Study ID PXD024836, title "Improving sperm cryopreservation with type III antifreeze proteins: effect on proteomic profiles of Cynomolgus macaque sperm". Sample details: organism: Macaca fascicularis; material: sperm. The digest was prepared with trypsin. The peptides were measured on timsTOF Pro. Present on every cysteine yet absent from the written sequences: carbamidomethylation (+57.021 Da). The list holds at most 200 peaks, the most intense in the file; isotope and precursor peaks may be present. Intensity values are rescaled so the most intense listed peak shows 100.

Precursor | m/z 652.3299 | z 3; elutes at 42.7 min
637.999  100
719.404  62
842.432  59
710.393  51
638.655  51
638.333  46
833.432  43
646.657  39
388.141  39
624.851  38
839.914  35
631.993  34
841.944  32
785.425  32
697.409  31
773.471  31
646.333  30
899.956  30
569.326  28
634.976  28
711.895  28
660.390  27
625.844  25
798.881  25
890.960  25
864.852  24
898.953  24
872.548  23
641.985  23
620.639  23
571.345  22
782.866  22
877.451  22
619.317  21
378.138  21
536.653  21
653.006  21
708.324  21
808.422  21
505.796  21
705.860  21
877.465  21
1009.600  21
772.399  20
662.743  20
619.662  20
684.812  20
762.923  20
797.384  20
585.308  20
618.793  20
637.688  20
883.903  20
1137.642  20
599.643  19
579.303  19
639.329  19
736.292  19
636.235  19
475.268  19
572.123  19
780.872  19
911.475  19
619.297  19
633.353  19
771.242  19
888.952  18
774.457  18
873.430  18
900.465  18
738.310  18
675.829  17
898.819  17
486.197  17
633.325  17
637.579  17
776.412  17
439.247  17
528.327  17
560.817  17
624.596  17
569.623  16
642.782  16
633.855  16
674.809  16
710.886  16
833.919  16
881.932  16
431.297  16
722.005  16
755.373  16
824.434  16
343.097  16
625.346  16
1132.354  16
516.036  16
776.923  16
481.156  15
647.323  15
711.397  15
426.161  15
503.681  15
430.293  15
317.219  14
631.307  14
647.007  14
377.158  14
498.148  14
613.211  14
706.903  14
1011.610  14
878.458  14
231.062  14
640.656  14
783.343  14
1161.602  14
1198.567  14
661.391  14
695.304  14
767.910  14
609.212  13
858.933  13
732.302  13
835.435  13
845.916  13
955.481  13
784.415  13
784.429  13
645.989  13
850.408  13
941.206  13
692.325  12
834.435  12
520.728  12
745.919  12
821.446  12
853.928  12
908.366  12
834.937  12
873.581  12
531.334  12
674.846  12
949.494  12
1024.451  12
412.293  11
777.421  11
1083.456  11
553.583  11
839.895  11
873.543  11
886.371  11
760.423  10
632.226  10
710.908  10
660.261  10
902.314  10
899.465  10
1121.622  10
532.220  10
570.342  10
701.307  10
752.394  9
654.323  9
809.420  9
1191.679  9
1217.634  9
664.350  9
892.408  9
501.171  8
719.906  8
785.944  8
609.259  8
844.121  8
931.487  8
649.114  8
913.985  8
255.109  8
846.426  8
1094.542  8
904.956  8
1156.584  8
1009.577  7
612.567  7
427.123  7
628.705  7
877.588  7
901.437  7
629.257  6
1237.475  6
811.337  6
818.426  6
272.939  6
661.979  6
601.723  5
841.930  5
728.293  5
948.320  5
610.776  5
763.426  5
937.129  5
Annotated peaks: 317.219 y3, 430.293 y4, 660.390 y6, 773.471 y7, 872.548 y8, 1009.600 y9, 1137.642 y10, 569.326 y10 2+, 633.353 y11 2+, 784.429 y13 2+, 841.944 y14 2+, 898.953 y15 2+, 599.643 y15 3+, 949.494 y16 2+, 633.325 y16 3+, 388.141 b4, 1083.456 b9, 904.956 b16 2+, 560.817 y10-NH3 2+, 624.851 y11-NH3 2+, 710.393 y12-NH3 2+, 833.432 y14-NH3 2+, 255.109 b3-H2O, 501.171 b5-H2O, 646.333 parent-H2O 3+, 646.657 parent-NH3 3+, 633.855 y11 2+ 13C, 661.391 y6 13C
Peptide matches:
  GTNDMK[Carbamyl]QQHVIETLIGK | 85%
Calculated mass: 1953.9942 Da
Bonds covered: 13 of 16
Neutral mass: 1953.968 Da
Order taken from the database: M5-K6, E12-T13, I15-G16